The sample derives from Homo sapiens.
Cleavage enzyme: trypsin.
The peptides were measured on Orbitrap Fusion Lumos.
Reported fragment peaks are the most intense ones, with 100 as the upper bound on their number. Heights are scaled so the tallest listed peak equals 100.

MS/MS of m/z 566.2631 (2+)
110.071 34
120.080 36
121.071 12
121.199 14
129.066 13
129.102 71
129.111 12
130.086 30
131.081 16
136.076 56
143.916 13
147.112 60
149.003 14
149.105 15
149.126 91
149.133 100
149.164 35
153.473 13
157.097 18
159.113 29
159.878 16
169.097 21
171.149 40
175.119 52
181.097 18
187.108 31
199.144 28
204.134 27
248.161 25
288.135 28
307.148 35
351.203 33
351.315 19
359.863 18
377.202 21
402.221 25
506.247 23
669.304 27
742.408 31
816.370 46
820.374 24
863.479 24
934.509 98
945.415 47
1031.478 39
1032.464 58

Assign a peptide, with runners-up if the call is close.
VSEFYEETK, very high

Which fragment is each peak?
147.112 = y1 | 248.161 = y2 | 377.202 = y3 | 506.247 = y4 | 669.304 = y5 | 816.370 = y6 | 945.415 = y7 | 1032.464 = y8 | 187.108 = b2 | 129.102 = y1-H2O | 130.086 = y1-NH3 | 169.097 = b2-H2O | 159.113 = a2 | 120.080 = imm. F | 136.076 = imm. Y

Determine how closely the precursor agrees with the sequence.
Theoretical m/z = 566.2639, thus error = -1.3 ppm.

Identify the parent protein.
Probable bifunctional dTTP/UTP pyrophosphatase/methyltransferase protein (ASMTL, O95671), residues 141 to 149.

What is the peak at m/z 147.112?
The peak at m/z 147.112 belongs to y1, i.e. the last residue (K), charge 1+.

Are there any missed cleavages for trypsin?
Count: 0.